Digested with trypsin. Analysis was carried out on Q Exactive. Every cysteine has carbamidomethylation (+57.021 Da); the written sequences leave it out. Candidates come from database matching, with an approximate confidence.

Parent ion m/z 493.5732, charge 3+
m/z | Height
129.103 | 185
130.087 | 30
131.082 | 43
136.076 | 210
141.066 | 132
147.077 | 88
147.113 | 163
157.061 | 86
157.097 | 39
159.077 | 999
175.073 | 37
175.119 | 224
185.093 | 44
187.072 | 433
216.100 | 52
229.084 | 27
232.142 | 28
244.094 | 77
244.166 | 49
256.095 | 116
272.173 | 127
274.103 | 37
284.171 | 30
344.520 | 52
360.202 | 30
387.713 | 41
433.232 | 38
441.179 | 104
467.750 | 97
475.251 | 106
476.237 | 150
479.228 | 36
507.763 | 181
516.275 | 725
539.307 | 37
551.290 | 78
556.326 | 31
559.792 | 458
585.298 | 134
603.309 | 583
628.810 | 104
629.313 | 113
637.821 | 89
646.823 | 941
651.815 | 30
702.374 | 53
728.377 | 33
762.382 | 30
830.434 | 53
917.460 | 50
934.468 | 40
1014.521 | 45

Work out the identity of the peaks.
- 175.119: y1
- 272.173: y2
- 556.326: y4
- 360.202: y5(2+)
- 467.750: y7(2+)
- 516.275: y8(2+)
- 559.792: y9(2+)
- 603.309: y10(2+)
- 646.823: y11(2+)
- 187.072: b2
- 274.103: b3
- 539.307: y4-NH3
- 702.374: y5-NH3
- 830.434: y6-NH3
- 917.460: y7-NH3
- 1014.521: y8-NH3
- 507.763: y8-NH3(2+)
- 637.821: y11-H2O(2+)
- 256.095: b3-H2O
- 159.077: a2
- 147.077: internal SS-CO
- 157.061: internal SS-H2O
- 157.097: internal SP-CO
- 175.073: internal SS
- 185.093: internal SP
- 216.100: internal SQ
- 136.076: Y immonium

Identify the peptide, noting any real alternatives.
DASSSPSQYQRPR
Confidence: secure, 99%
Could also be: none in contention

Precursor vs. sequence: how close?
Compared with the calculated m/z (493.5709), the error amounts to +4.6 ppm.

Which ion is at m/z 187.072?
The m/z 187.072 peak is b2, meaning the first 2 residues (DA), charge 1+.